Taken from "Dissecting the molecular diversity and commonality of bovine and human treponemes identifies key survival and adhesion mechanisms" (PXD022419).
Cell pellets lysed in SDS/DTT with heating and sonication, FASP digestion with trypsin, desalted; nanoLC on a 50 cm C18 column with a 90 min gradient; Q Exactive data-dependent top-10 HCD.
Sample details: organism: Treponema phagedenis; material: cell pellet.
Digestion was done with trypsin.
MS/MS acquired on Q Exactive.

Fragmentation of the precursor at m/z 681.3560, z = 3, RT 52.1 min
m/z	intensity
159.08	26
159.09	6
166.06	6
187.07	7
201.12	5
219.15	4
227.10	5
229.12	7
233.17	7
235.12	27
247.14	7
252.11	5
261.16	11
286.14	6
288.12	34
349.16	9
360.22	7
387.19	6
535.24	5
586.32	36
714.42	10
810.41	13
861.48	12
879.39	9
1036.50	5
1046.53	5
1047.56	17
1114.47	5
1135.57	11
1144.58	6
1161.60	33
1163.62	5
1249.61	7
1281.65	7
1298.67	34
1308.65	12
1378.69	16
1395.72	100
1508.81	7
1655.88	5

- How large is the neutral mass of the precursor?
  First m/z − 1.00728, then × 3: 2041.046 Da.

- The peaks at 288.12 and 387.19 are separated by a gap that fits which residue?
  The distance between the peaks is 99.07, which fits the residue mass of valine (V), 99.07.

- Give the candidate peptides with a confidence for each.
  TGEVFIPHNWFKPEVNK
Chance of being right: 99%

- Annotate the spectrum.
  159.08 (b2), 159.09 (immonium W), 187.07 (internal GE), 201.12 (internal EV-28), 219.15 (internal VF-28), 227.10 (internal PE), 229.12 (internal EV), 235.12 (internal PH), 247.14 (internal VF), 252.11 (internal HN), 261.16 (y2), 286.14 (internal GEV), 288.12 (b3), 349.16 (internal PHN), 360.22 (y3), 387.19 (b4), 535.24 (internal PHNW), 586.32 (y5), 714.42 (y6), 810.41 (internal PHNWFK), 861.48 (y7), 1047.56 (y8), 1144.58 (y9-17), 1161.60 (y9), 1281.65 (y10-17), 1298.67 (y10), 1378.69 (y11-17), 1395.72 (y11), 1508.81 (y12), 1655.88 (y13)

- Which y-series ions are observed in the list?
  y2, y3, y5, y6, y7, y8, y9, y10, y11, y12 and y13.